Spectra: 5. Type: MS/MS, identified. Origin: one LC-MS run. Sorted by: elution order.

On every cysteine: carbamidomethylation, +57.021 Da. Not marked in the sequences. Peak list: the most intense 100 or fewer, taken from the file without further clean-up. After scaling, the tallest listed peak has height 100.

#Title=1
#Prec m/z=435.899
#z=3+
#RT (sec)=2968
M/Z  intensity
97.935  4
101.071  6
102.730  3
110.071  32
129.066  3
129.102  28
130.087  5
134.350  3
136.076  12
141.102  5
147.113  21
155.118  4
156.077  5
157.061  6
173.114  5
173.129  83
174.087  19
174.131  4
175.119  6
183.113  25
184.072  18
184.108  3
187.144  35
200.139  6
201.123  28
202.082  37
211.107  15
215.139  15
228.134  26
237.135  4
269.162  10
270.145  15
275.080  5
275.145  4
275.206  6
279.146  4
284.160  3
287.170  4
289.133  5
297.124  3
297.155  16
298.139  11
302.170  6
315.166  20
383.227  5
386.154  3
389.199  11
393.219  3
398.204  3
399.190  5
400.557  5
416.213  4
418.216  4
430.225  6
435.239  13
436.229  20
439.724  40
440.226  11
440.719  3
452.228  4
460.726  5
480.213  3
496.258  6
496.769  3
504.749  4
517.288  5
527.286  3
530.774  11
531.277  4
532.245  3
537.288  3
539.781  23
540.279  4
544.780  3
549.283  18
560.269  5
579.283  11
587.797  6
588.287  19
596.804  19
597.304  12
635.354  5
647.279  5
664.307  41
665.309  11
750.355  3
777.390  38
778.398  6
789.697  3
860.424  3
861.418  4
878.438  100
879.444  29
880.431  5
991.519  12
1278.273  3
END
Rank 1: INSITLDNCKK, very high, 99%
Mods: only the fixed ones
Elemental formula: C54H96N16O19S
Matched intensity: 77%
Bond coverage: 9 of 10
Assignments: 129.102 y1-H2O; 130.087 y1-NH3; 147.113 y1; 173.129 int SI-CO; 174.087 int NS-CO; 174.131 int SI-CO iso1; 183.113 int SI-H2O; 184.072 int NS-H2O; 187.144 int IT-CO; 200.139 a2; 201.123 int SI; 202.082 int NS; 211.107 b2-NH3; 215.139 int IT; 228.134 b2; 275.080 int NC; 275.145 y4^2; 275.206 y2; 284.160 int SIT-H2O; 287.170 a3; 289.133 int CK; 297.155 b3-H2O; 298.139 b3-NH3; 302.170 int SIT; 315.166 b3; 389.199 y6^2; 398.204 y10^3; 416.213 int NSIT; 418.216 y3-NH3; 430.225 precursor-NH3^3; 439.724 y7^2; 440.226 y7^2 iso1; 530.774 y9-H2O^2; 531.277 y9-H2O^2 iso1; 539.781 y9^2; 540.279 y9^2 iso1; 549.283 y4; 587.797 y10-H2O^2; 588.287 y10-NH3^2; 596.804 y10^2; 597.304 y10^2 iso1; 647.279 y5-NH3; 664.307 y5; 665.309 y5 iso1; 777.390 y6; 778.398 y6 iso1; 860.424 y7-H2O; 861.418 y7-NH3; 878.438 y7; 879.444 y7 iso1; 991.519 y8

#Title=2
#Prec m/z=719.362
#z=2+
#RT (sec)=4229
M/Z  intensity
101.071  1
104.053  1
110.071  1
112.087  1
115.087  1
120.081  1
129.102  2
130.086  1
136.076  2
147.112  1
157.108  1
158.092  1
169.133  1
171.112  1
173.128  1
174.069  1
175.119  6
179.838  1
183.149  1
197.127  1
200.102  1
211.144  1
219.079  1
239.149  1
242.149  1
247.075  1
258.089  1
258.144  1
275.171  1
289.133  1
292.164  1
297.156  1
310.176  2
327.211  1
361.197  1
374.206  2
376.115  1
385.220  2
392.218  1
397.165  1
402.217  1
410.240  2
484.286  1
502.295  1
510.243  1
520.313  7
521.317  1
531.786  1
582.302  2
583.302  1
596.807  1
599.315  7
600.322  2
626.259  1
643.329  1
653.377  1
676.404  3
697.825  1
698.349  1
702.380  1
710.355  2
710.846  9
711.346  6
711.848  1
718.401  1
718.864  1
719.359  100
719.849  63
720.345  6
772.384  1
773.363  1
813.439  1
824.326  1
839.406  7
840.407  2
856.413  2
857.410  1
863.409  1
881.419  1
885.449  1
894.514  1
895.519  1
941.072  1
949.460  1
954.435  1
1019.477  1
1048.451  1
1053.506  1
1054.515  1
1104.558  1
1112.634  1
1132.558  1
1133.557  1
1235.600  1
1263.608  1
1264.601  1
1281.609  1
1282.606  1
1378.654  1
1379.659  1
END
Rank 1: RVEVDGAEYLMR, very high, 99%
Mods: none
Elemental formula: C61H100N18O20S
Matched intensity: 60%
Bond coverage: 8 of 11
Assignments: 104.053 immonium M; 112.087 immonium R-NH3; 136.076 immonium Y; 157.108 y1-H2O; 158.092 y1-NH3; 175.119 y1; 239.149 b2-NH3; 289.133 y2-NH3; 385.220 b3; 402.217 y3-NH3; 484.286 b4; 510.243 b9^2; 582.302 y4; 583.302 y4 iso1; 599.315 b5; 600.322 b5 iso1; 710.355 precursor-H2O^2; 710.846 precursor-NH3^2; 711.346 precursor-NH3^2 iso1; 711.848 precursor-NH3^2 iso2; 719.359 precursor^2; 839.406 y7; 840.407 y7 iso1; 856.413 b8; 857.410 b8 iso1; 954.435 y8; 1019.477 b9; 1053.506 y9; 1054.515 y9 iso1; 1132.558 b10; 1133.557 b10 iso1; 1235.600 a11; 1263.608 b11; 1264.601 b11 iso1; 1281.609 y11; 1282.606 y11 iso1

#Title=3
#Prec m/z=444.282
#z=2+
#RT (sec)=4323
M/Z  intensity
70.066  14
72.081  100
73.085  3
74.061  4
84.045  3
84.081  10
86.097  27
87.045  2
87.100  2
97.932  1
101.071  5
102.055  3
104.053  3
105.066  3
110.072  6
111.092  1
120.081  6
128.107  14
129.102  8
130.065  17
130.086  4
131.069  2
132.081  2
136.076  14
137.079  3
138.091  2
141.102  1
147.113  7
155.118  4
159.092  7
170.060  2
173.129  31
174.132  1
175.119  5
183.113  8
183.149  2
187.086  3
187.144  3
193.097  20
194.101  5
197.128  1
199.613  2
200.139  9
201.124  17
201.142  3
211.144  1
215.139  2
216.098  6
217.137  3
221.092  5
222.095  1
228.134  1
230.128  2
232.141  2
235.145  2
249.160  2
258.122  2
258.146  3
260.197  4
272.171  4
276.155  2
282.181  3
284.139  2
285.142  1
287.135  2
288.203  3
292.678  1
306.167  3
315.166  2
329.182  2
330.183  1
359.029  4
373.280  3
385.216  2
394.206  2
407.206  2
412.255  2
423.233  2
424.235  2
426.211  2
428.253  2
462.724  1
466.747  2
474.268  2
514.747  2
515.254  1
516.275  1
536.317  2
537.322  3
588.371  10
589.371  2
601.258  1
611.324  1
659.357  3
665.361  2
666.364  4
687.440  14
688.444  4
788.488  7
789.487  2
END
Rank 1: VTVSQLLK, very high, 99%
Mods: none
Elemental formula: C40H74N10O12
Matched intensity: 54%
Bond coverage: 6 of 7
Assignments: 72.081 immonium V; 73.085 immonium V iso1; 74.061 immonium T; 84.045 immonium Q-NH3; 84.081 immonium K-NH3; 86.097 immonium L/I; 87.100 immonium L/I iso1; 101.071 immonium Q; 129.102 y1-H2O; 130.086 y1-NH3; 147.113 y1; 173.129 a2; 174.132 a2 iso1; 183.113 b2-H2O; 201.124 b2; 216.098 int SQ; 260.197 y2; 282.181 b3-H2O; 315.166 int VSQ; 329.182 int SQL; 373.280 y3; 428.253 int VSQL; 588.371 y5; 589.371 y5 iso1; 687.440 y6; 688.444 y6 iso1; 788.488 y7; 789.487 y7 iso1

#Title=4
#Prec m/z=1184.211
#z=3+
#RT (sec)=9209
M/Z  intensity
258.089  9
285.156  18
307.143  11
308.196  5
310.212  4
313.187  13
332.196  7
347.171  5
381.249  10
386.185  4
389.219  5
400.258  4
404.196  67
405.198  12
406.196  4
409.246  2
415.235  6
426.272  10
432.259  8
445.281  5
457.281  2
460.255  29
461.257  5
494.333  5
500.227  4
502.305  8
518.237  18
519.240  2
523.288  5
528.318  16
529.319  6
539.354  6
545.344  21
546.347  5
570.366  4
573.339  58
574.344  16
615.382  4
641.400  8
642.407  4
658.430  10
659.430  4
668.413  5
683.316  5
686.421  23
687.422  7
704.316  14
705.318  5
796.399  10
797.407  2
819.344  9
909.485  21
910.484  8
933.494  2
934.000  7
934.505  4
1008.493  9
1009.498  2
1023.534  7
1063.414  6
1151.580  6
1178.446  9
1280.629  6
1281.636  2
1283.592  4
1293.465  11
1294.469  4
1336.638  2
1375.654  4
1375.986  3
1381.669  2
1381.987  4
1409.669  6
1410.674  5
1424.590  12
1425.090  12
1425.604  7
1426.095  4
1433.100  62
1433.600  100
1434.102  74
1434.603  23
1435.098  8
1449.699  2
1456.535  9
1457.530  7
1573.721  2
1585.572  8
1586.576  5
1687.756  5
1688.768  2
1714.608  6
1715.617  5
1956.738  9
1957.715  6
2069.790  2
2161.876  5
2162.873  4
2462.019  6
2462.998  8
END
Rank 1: GALAFLIPPITNCLINQEEYDDEDDWNPCK, very high, 99%
Mods: only the fixed ones
Elemental formula: C156H232N38O53S2
Matched intensity: 72%
Bond coverage: 17 of 29
Assignments: 258.089 int PC; 307.143 y2; 308.196 int IPP; 313.187 b4; 332.196 int LAF; 386.185 y3-H2O; 404.196 y3; 405.198 y3 iso1; 409.246 int PPIT; 432.259 a5; 445.281 int LAFL; 460.255 b5; 461.257 b5 iso1; 500.227 y4-H2O; 518.237 y4; 519.240 y4 iso1; 523.288 int PPITN; 545.344 a6; 546.347 a6 iso1; 573.339 b6; 574.344 b6 iso1; 658.430 a7; 659.430 a7 iso1; 668.413 b7-H2O; 683.316 int PPITNC; 686.421 b7; 687.422 b7 iso1; 704.316 y5; 705.318 y5 iso1; 819.344 y6; 1063.414 y8; 1178.446 y9; 1293.465 y10; 1294.469 y10 iso1; 1424.590 y23-NH3^2; 1425.090 y23-NH3^2 iso1; 1425.604 y23-NH3^2 iso2; 1426.095 y23-NH3^2 iso3; 1433.100 y23^2; 1433.600 y23^2 iso1; 1434.102 y23^2 iso2; 1434.603 y23^2 iso3; 1456.535 y11; 1457.530 y11 iso1; 1585.572 y12; 1586.576 y12 iso1; 1714.608 y13; 1715.617 y13 iso1; 1956.738 y15; 2069.790 y16

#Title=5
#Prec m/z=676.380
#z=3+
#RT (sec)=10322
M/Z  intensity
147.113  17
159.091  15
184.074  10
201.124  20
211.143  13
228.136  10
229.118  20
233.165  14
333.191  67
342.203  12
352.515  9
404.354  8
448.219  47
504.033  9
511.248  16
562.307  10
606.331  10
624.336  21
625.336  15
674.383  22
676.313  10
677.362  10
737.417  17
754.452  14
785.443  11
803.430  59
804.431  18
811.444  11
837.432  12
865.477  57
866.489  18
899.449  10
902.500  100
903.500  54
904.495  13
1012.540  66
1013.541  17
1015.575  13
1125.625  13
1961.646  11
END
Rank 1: IPPNTTLQFIVELLDWK, very high, 98%
Mods: none
Elemental formula: C97H151N21O26
Matched intensity: 79%
Bond coverage: 11 of 16
Assignments: 147.113 y1; 159.091 immonium W; 201.124 int VE-CO; 211.143 b2; 229.118 int VE; 333.191 y2; 342.203 int IVE; 448.219 y3; 511.248 int PPNTT; 606.331 b6-H2O; 624.336 b6; 625.336 b6 iso1; 674.383 y5; 737.417 b7; 803.430 y6; 804.431 y6 iso1; 865.477 b8; 902.500 y7; 903.500 y7 iso1; 1012.540 b9; 1013.541 b9 iso1; 1015.575 y8; 1125.625 b10

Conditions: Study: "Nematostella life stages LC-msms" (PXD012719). Material from Nematostella vectensis was analysed. The enzyme used for digestion was trypsin. Measured on Q Exactive (HCD).